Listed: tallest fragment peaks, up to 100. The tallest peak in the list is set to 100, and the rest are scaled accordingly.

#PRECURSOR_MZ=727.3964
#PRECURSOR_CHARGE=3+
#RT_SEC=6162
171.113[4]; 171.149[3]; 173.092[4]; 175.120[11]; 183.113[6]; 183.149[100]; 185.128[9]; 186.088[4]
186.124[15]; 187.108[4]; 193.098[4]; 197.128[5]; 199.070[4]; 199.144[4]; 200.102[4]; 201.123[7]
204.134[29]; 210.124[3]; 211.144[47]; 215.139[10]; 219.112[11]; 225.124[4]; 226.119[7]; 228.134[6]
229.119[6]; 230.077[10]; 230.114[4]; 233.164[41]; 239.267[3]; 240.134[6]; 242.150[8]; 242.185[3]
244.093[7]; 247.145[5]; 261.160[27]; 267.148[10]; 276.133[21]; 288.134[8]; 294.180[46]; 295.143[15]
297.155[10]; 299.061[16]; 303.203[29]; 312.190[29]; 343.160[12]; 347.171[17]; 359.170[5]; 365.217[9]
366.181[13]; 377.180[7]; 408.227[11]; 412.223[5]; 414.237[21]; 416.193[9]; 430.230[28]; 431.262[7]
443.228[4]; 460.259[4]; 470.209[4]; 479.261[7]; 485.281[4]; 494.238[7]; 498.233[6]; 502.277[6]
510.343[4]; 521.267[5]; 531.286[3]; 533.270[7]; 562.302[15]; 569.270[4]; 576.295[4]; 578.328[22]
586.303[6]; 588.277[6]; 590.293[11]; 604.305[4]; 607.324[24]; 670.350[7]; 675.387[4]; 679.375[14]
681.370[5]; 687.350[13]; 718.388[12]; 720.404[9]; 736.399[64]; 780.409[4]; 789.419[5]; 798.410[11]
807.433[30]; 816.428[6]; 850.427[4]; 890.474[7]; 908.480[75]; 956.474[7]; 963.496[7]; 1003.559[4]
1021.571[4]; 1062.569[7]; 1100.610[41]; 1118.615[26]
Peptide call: IFFAQLADGVPLTAGTFQVGK 99%
Explained intensity: 75%
Bonds covered: 16 of 20
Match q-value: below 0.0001
Source protein: PTS system glucose-specific EIICBA component (ptsG, A0A0B6AIX7)
Protein's organism: Priestia megaterium
Observed mass: 2179.167 Da
Order not fixed by the main ion series: I1-F2, A7-G9, G20-K21
Fragment ions: 204.134 = y2, 303.203 = y3, 431.262 = y4, 578.328 = y5, 679.375 = y6, 736.399 = y7, 807.433 = y8, 908.480 = y9, 1021.571 = y10, 1118.615 = y11, 261.160 = b2, 408.227 = b3, 479.261 = b4, 607.324 = b5, 720.404 = b6, 963.496 = b9, 1062.569 = b10, 186.124 = y2-H2O, 187.108 = y2-NH3, 414.237 = y4-NH3, 718.388 = y7-H2O, 789.419 = y8-H2O, 890.474 = y9-H2O, 1003.559 = y10-H2O, 502.277 = y10-H2O++, 1100.610 = y11-H2O, 590.293 = b5-NH3, 233.164 = a2, 173.092 = int. TA, 183.149 = int. PL-CO, 185.128 = int. LA, 197.128 = int. VP, 200.102 = int. AQ, 211.144 = int. PL, 215.139 = int. LT, 219.112 = int. FA, 228.134 = int. QV, 230.114 = int. TAG, 242.150 = int. QL, 244.093 = int. ADG, 267.148 = int. FF-CO, 276.133 = int. FQ, 294.180 = int. PLT-H2O, 295.143 = int. FF, 312.190 = int. PLT, 343.160 = int. ADGV, 347.171 = int. FAQ, 359.170 = int. TFQ-H2O, 366.181 = int. FFA, 377.180 = int. TFQ, 494.238 = int. FFAQ

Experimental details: Organism of origin: Priestia megaterium NBRC 15308 = ATCC 14581. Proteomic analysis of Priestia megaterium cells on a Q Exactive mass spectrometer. Recorded for this sample: strain: NBRC 15308 (ATCC 14581). The protein sample was treated with trypsin for digestion. Spectra were acquired on Q Exactive.